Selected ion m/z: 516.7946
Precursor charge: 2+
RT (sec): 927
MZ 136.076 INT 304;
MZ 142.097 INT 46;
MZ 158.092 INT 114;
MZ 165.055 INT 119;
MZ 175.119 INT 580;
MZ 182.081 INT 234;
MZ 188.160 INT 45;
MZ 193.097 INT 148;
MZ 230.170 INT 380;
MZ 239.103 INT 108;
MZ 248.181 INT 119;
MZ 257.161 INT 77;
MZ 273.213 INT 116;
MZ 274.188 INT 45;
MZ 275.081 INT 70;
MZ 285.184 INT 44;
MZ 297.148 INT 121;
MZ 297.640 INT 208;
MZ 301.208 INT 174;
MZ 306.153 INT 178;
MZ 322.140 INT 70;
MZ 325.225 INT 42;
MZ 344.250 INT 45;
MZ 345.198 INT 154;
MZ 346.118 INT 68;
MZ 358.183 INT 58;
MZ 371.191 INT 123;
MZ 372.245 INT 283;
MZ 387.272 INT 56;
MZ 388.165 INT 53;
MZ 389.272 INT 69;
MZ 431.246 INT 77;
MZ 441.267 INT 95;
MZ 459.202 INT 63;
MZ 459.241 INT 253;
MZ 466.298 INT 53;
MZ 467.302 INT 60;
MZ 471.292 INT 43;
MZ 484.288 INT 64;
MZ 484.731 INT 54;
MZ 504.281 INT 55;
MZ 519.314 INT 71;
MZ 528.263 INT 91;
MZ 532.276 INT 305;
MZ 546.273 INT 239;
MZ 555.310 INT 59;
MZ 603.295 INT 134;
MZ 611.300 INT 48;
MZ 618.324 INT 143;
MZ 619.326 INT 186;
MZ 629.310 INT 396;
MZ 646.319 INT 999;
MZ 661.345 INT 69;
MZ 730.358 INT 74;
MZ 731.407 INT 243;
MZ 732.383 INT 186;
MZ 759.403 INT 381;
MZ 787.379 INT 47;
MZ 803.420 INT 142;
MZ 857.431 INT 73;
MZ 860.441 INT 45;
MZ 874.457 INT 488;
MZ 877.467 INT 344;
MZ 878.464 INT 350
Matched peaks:
- 158.092: y1-NH3
- 175.119: y1
- 230.170: cleaved tag
- 257.161: y2-NH3
- 273.213: a1
- 274.188: y2
- 301.208: b1
- 344.250: a2
- 346.118: internal AC(+57.02)N
- 358.183: y6-NH3++
- 372.245: b2
- 387.272: y3
- 388.165: internal C(+57.02)NL
- 459.202: internal AC(+57.02)NL
- 484.288: y4-NH3
- 504.281: a3
- 532.276: b3
- 618.324: a4
- 646.319: b4
- 661.345: y5
- 731.407: a5
- 732.383: y6
- 759.403: b5
ID: (+229.16)-AAC(+57.02)NLVR
Est. probability: 99%
Mods: a TMT 6/10/11-plex tag on the N-terminus and carbamidomethylation on C3
Formula: C40[13C]4H78N13[15N]O12S
Precursor error: -0.2 ppm
Matched intensity: 45%
Bond coverage: 6 of 6
Organism: Rattus norvegicus
Residues whose order the peaks leave open: none

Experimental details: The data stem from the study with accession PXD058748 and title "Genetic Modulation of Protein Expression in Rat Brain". The sample was taken from Rattus norvegicus. The sample: material: whole brain. Digestion of the proteins employed trypsin. Spectra were acquired by HCD fragmentation; the instrument was Orbitrap Fusion.